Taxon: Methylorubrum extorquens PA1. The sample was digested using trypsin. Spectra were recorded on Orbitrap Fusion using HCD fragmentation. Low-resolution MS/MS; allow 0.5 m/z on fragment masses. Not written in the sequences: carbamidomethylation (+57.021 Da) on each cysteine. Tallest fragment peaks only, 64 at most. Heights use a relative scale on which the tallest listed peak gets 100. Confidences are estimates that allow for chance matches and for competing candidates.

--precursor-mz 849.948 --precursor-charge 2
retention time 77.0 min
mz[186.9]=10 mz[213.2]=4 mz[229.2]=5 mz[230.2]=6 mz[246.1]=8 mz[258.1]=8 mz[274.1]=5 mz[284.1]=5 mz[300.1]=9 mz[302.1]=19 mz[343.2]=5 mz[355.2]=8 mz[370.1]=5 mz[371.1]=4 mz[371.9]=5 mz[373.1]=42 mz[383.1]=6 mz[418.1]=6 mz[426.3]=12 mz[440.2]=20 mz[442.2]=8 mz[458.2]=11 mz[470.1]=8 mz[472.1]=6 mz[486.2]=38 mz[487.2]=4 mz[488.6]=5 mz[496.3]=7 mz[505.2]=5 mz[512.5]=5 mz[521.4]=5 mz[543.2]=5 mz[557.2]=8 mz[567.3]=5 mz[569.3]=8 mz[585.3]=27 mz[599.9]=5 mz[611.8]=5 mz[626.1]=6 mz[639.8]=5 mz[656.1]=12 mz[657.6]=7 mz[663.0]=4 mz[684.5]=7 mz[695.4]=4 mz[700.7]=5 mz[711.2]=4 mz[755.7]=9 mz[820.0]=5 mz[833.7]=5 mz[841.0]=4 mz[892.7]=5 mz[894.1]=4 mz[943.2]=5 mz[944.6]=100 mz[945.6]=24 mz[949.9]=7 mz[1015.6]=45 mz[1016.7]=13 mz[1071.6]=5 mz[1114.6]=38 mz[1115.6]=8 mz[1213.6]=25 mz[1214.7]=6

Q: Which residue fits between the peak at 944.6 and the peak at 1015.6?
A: For a gap of 71.0, the match is alanine (A), with residue mass 71.0.

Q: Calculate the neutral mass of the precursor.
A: By the relation M = (m/z − 1.00728) × 2, M is 1697.881 Da.

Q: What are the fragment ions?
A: 186.9 b2, 229.2 y2-NH3, 246.1 y2, 274.1 a3, 284.1 b3-H2O, 302.1 b3, 355.2 b4-H2O, 373.1 b4, 458.2 a5, 486.2 b5, 487.2 b5 M+1, 557.2 a6, 567.3 b6-H2O, 585.3 b6, 684.5 b7, 755.7 b8, 841.0 prec-H2O(2+), 944.6 y9, 945.6 y9 M+1, 1015.6 y10, 1016.7 y10 M+1, 1114.6 y11, 1115.6 y11 M+1, 1213.6 y12, 1214.7 y12 M+1

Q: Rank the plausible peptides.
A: DADAIVVAPATANLMAR 0.99

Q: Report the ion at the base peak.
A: At m/z 944.6 the ion is y9, which denotes the last 9 residues (PATANLMAR), charge 1+.

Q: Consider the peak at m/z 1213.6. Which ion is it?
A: Identity of m/z 1213.6: y12 - the last 12 residues (VVAPATANLMAR), charge 1+.